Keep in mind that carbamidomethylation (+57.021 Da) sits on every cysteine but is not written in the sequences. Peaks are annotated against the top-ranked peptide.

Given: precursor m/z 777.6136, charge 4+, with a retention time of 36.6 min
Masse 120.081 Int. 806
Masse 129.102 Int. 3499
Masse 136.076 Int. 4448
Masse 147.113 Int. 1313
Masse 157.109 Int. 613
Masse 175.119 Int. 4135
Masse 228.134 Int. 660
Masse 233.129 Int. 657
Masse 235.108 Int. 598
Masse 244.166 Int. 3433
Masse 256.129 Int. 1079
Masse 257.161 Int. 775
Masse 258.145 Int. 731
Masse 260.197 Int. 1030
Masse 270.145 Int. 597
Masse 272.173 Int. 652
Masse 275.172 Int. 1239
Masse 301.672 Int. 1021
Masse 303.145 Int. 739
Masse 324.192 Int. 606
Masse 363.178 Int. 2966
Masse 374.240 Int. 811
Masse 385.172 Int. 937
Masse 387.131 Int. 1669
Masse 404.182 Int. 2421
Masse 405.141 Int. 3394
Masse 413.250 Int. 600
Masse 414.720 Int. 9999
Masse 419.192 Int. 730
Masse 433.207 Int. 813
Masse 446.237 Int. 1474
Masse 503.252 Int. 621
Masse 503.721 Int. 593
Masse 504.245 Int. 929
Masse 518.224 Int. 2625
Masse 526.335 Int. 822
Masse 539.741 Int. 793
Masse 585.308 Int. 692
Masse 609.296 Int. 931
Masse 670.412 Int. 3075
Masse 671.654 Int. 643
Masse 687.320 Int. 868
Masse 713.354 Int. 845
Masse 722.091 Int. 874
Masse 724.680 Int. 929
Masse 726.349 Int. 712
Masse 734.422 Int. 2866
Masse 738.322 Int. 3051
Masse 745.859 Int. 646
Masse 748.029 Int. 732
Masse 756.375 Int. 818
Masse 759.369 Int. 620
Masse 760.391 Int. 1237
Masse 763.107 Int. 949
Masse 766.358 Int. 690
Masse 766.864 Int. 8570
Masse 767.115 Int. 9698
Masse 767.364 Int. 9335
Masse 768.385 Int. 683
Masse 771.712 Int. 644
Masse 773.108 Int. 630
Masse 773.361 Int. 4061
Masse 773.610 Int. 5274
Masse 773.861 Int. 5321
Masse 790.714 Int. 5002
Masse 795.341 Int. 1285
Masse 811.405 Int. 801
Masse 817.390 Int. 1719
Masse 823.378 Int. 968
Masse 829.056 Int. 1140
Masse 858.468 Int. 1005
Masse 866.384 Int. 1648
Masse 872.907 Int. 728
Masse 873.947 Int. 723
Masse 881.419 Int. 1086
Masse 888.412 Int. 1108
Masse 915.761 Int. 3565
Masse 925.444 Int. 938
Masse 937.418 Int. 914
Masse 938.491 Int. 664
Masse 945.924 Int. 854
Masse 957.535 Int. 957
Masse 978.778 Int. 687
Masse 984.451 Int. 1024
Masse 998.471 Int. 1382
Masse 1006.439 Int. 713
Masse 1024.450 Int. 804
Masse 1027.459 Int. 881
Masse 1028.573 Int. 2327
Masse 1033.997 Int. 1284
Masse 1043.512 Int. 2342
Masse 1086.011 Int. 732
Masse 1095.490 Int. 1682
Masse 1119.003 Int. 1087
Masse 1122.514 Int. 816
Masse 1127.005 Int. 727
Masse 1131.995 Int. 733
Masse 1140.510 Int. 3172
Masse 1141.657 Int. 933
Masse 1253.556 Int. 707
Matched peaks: 175.119: y1, 446.237: y4, 301.672: y5(2+), 414.720: y7(2+), 609.296: y10(2+), 925.444: y15(2+), 671.654: y16(3+), 1086.011: y18(2+), 748.029: y19(3+), 771.712: y20(3+), 790.714: y21(3+), 829.056: y22(3+), 915.761: y24(3+), 363.178: b2, 738.322: b5, 795.341: b6, 866.384: b7, 937.418: b8, 1024.450: b9, 1095.490: b10, 945.924: b16(2+), 1027.459: b17(2+), 1140.510: b19(2+), 1253.556: b21(2+), 157.109: y1-H2O, 585.308: y5-NH3, 811.405: y7-NH3, 817.390: y13-NH3(2+), 881.419: y14-NH3(2+), 998.471: y16-NH3(2+), 1033.997: y17-NH3(2+), 303.145: b4-H2O(2+), 1006.439: b9-H2O, 503.721: b9-H2O(2+), 1131.995: b19-NH3(2+), 773.108: p-H2O(4+), 773.361: p-NH3(4+), 136.076: Y immonium, 773.610: p-NH3(4+) 13C, 773.861: p-NH3(4+) 13C2
Match: (+43.01)-YRPYDGAASAYAQNYRYPEPERPSSR
Estimated confidence: 0.99
Formula: C136H195N41O44
Monoisotopic mass: 3106.4282 Da
Error: -0.9 ppm
Bonds covered: 15 of 25
Organism: Homo sapiens
Neutral mass: 3106.425 Da

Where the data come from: Species: Homo sapiens. Sample conditions: clinical group: histologically normal; time: adult; material: natural killer cells; extract: basic reversed-phase peptide fractionation; method: basic reversed-phase fractionation, LTQ Orbitrap Elite; fraction: 27. Cleavage enzyme: trypsin. How were the ions fragmented? By HCD.